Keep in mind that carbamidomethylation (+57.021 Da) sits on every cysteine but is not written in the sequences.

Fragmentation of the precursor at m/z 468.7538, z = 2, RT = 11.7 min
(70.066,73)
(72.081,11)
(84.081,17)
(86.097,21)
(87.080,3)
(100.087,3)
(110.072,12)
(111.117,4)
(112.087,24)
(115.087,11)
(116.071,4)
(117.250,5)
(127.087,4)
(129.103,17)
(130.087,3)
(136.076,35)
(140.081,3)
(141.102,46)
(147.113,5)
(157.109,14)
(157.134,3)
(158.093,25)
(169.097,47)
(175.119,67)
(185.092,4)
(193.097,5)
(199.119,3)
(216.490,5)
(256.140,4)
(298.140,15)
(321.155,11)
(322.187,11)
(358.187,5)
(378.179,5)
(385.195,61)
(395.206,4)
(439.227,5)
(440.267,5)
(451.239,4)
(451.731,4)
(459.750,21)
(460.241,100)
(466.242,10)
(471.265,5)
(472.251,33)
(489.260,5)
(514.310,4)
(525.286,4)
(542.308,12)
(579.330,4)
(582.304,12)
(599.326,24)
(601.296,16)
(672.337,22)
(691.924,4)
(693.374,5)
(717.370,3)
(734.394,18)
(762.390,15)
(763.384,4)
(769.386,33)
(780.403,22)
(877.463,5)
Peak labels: 460.241: precursor-NH3++ | 175.119: y1+ | 136.076: imm. Y | 158.093: y1-NH3+ | 599.326: b6+ | 112.087: imm. R-NH3 | 780.403: y7+ | 86.097: imm. L/I | 459.750: precursor-H2O++ | 734.394: a7+ | 762.390: b7+ | 157.109: y1-H2O+ | 542.308: b5+ | 582.304: b6-NH3+ | 321.155: y2-NH3+ | 466.242: y4+ | 358.187: b3+ | 471.265: b4+ | 378.179: y3-NH3+ | 693.374: y6+ | 395.206: y3+ | 579.330: y5+ | 514.310: a5+ | 763.384: y7-NH3+ | 525.286: b5-NH3+
Leading candidate: RSNLAGYR
P(correct): 99%
Modifications: none
Molecular formula: C39H65N15O12
Calculated mass: 935.4937 Da
Error: -0.7 ppm
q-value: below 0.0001
Species: Frankia alni
Measured neutral mass: 935.493 Da
Residues the ladder does not order: none

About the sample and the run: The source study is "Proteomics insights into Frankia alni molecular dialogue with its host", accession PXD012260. Source species: Frankia alni ACN14a. Sample conditions: strain: ACN14a. The digestion used trypsin. Mass spectrometer: Q Exactive.